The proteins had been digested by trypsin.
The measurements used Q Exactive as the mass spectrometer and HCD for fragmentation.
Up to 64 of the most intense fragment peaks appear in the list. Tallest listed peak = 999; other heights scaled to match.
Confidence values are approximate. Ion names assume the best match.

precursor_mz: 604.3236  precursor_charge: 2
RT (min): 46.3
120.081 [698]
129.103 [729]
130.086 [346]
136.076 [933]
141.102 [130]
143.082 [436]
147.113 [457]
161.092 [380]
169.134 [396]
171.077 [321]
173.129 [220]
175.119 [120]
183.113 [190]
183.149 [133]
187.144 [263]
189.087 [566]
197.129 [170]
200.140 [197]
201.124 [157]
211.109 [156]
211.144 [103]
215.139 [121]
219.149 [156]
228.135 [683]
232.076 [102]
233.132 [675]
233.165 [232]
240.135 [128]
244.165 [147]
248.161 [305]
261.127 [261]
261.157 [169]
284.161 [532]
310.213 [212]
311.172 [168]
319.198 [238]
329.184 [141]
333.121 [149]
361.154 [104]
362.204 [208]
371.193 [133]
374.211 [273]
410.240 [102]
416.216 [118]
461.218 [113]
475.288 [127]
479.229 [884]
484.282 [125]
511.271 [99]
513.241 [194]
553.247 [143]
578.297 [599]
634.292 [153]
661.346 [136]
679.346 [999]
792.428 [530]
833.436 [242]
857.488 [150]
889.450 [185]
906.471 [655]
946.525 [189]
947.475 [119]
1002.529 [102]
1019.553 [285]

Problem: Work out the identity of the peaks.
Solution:
147.113	y(1) +K
248.161	y(2) +T
319.198	y(3) +A
479.229	y(4) +C(+57.02)
578.297	y(5) +V
679.346	y(6) +T
792.428	y(7) +L
906.471	y(8) +N
1019.553	y(9) +L
189.087	b(2) +ST
416.216	b(4) +LN
889.450	b(8)
129.103	y(1)-H2O
130.086	y(1)-NH3
461.218	y(4)-H2O
1002.529	y(9)-NH3
171.077	b(2)-H2O
284.161	b(3)-H2O
161.092	a(2)
173.129	int TV-CO
183.113	int TV-H2O
187.144	int TL-CO
197.129	int TL-H2O
200.140	int LN-CO
201.124	int TV
215.139	int TL
228.135	int LN
232.076	int C(+57.02)A
311.172	int TLN-H2O
329.184	int TLN
333.121	int C(+57.02)AT
361.154	int TVC(+57.02)

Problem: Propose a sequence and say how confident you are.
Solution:
1) STLNLTVC(+57.02)ATK [very strong, 99%]

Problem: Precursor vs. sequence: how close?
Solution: The m/z calculates to 604.3212, so the error is +4.0 ppm.